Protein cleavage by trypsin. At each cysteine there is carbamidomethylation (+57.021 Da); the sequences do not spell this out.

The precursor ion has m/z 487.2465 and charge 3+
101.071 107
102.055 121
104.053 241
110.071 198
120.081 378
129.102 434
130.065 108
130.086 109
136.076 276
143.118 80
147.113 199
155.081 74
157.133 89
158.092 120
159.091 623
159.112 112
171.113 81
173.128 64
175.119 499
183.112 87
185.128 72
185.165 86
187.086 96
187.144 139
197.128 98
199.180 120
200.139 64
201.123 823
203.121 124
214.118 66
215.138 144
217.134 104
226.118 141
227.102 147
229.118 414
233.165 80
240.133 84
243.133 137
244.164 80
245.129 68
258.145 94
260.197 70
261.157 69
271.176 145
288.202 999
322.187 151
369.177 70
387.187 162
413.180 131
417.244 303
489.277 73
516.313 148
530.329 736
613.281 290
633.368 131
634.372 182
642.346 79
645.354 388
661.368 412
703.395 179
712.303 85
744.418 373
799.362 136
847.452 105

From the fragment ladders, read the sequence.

The precursor appears at m/z 487.2465 with charge 3+; its neutral mass is 1458.718 Da.

The y-ion series, read from the C-terminus, with a start of 19.018 (water plus a proton):
y1 175.119: +156.101 = R
y2 288.202: +113.083 = L/I
y3 417.244: +129.042 = E
y4 530.329: +113.085 = L/I
y5 661.368: +131.039 = M
y6 847.452: +186.084 = W
Beyond the last y ion, up to the whole peptide (MH+): 612.27 = a gap of unknown composition

For the b series, read from the N-terminus and start from a proton (1.007):
b2 258.145: +257.138 = a gap (could be E + K, or R + T, in either order)
b3 387.187: +129.042 = E
b5 613.281: +226.094 = a gap (could be E + P, in either order)
b6 799.362: +186.081 = W

The steps fix <gap 257.138>E<gap 226.094>WMLELR, where a mass stands for residues that they leave open. Each L may be isoleucine.

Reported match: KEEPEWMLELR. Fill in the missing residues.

Gap 257.138 -> KE (257.138)
Gap 226.094 -> PE (226.095)
Peptide mass: 1458.718 Da (calculated).

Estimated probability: 0.99
Identified fragments: 102.055 Imm-E, 104.053 Imm-M, 158.092 y(1)-NH3, 159.091 Imm-W, 175.119 y(1), 215.138 LE-CO internal, 217.134 ML-CO internal, 227.102 EP internal, 240.133 b(2)-H2O, 243.133 LE internal, 245.129 ML internal, 258.145 b(2), 271.176 y(2)-NH3, 288.202 y(2), 322.187 y(5)-H2O++, 369.177 b(3)-H2O, 387.187 b(3), 413.180 PEW internal, 417.244 y(3), 530.329 y(4), 613.281 b(5), 661.368 y(5), 799.362 b(6), 847.452 y(6)